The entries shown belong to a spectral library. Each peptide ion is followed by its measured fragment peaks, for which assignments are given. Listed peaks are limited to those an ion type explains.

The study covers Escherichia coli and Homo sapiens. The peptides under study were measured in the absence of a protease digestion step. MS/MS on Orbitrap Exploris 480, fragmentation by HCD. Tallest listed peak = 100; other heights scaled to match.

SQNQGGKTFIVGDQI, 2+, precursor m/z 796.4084
120.081 11 imm(F)
173.056 38 int. GD
199.071 15 b2-NH3
216.098 100 b2
242.150 65 y2-H2O
243.108 19 int. QN
243.135 67 y2-NH3
244.092 37 int. DQ
260.161 45 y2
272.124 19 int. VGD
301.114 54 int. GDQ
330.141 21 b3
358.161 16 y3-NH3
375.188 12 y3
400.183 31 int. VGDQ
414.198 22 y4-H2O
415.184 16 y4-NH3
432.207 14 y4
441.173 10 b4-NH3
458.200 22 b4
514.255 11 y5-NH3
531.277 40 y5
700.338 12 b7
801.385 20 b8
930.444 14 b9-H2O
931.433 14 b9-NH3
948.455 42 b9
1033.549 12 a10
1043.530 10 b10-H2O
1044.513 23 b10-NH3
1061.538 66 b10
1132.606 10 a11
1134.615 33 y11
1143.578 17 b11-NH3
1160.607 53 b11
1217.629 12 b12
1245.645 16 y12-NH3
1332.659 38 b13
1376.718 17 y13
Confidence: 0.99

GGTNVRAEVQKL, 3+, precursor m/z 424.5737
115.050 47 b2
132.102 69 y1
198.087 21 b3-H2O
216.098 30 b3
243.171 14 y2-NH3
260.197 74 y2
371.230 16 y3-NH3
384.194 13 b8-H2O 2+
388.256 12 y3
418.570 30 precursor-H2O 3+
422.255 25 y7 2+
456.258 13 int. VRAE
463.280 15 y8-NH3 2+
471.790 56 y8 2+
487.326 19 y4
520.298 42 y9-NH3 2+
528.812 100 y9 2+
570.816 26 b11 2+
579.337 31 y10 2+
767.380 34 b8-H2O
866.444 30 b9-H2O
994.505 20 b10-H2O
Confidence: 0.99

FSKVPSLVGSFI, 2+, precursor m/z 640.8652
120.081 100 imm(F)
132.102 15 y1
207.113 11 a2
235.108 9 b2
279.171 21 y2
280.168 7 int. PSL-H2O
298.176 4 int. PSL
363.204 6 b3
444.263 6 b4-H2O
462.273 14 b4
741.431 4 b7-H2O
759.441 19 b7
819.463 6 y8
858.511 6 b8
915.529 5 b9
984.552 11 b10-H2O
1002.570 9 b10
Confidence: 0.99

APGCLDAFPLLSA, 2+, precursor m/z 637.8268
120.081 34 imm(F)
141.102 5 a2
159.077 10 y2-H2O
169.097 5 b2
173.129 11 int. LS-CO
177.087 81 y2
183.149 14 int. PL-CO
201.124 21 int. LS
211.144 12 int. PL
258.091 4 int. PGC
272.160 5 y3-H2O
290.172 7 y3
324.229 7 int. PLL
371.174 9 int. PGCL
482.296 6 y5-H2O
486.201 22 int. PGCLD
500.310 7 y5
539.227 11 b6-H2O
557.240 13 b6
628.273 16 b7
747.348 12 a8
775.345 100 b8
872.397 6 b9
957.487 10 a10
967.474 5 b10-H2O
985.483 50 b10
1098.565 4 b11
Confidence: 0.99